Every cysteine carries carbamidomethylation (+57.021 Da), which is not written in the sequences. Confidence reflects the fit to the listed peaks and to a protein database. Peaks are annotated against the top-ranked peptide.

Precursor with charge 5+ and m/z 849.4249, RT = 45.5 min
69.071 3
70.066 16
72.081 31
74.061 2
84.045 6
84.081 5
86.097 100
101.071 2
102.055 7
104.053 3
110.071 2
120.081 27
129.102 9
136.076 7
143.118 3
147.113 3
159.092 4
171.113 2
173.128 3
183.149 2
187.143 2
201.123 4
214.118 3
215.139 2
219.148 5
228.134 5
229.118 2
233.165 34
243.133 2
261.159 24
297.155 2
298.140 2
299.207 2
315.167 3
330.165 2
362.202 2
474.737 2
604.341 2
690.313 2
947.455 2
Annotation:
147.113 → y1
74.061 → y1²⁺
362.202 → y3
604.341 → y5
947.455 → y8
261.159 → b2
129.102 → y1-H2O
233.165 → a2
143.118 → int GL-CO
171.113 → int GL
173.128 → int LS-CO
201.123 → int LS
214.118 → int VGG
215.139 → int IE-CO
228.134 → int GGL
229.118 → int EV
243.133 → int IE
315.167 → int GGLS
330.165 → int ESI
70.066 → imm P
72.081 → imm V
84.045 → imm E-H2O
84.081 → imm K-NH3
86.097 → imm L/I
102.055 → imm E
104.053 → imm M
120.081 → imm F
136.076 → imm Y
Best hit: IFVGGLSPDTPEEKIREYFGGFGEVESIELPMDNKTNK (tentative)
Measured neutral mass: 4242.088 Da

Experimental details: The material is from Mus musculus. The study asks how the NLRP3 inflammasome is regulated, focusing on tyrosine phosphorylation of NLRP3 by the Src family kinase Lyn after inflammasome stimulation. Mass spectrometry was used to map phosphorylation sites on NLRP3, identifying Tyr918. Only one run is deposited, apparently from ATP-stimulated material. The protease here was trypsin. Data acquired on Q Exactive HF.